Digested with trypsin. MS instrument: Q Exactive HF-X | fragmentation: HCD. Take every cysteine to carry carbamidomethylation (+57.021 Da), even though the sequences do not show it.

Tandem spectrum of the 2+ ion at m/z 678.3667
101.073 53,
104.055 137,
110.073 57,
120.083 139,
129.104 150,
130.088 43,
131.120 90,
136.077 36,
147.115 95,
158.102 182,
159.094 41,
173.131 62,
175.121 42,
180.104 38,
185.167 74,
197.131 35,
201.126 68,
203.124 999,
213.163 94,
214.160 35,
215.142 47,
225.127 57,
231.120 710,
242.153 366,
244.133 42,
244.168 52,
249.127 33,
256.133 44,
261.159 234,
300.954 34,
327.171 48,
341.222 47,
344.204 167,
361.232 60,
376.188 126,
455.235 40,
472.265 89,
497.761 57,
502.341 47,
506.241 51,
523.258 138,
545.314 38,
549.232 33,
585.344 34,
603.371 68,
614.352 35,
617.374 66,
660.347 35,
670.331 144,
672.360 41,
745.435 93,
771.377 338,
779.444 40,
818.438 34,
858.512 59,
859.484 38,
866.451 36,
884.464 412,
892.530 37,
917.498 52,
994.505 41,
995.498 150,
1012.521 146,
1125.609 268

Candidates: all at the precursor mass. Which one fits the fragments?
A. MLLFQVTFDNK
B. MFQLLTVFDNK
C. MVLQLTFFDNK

Choose C, MVLQLTFFDNK. b and y ions matched: 4 for A, 4 for B and 12 for C.

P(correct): 0.99
Ion assignments: 147.115: y1, 261.159: y2, 376.188: y3, 523.258: y4, 670.331: y5, 771.377: y6, 884.464: y7, 1012.521: y8, 1125.609: y9, 231.120: b2, 344.204: b3, 472.265: b4, 129.104: y1-18, 130.088: y1-17, 244.133: y2-17, 866.451: y7-18, 994.505: y8-18, 995.498: y8-17, 497.761: y8-18^2, 455.235: b4-17, 203.124: a2, 185.167: int VL-28, 197.131: int LT-18, 213.163: int VL, 214.160: int LQ-28, 215.142: int LT, 242.153: int LQ, 249.127: int TF, 341.222: int VLQ, 101.073: Imm-Q, 104.055: Imm-M, 120.083: Imm-F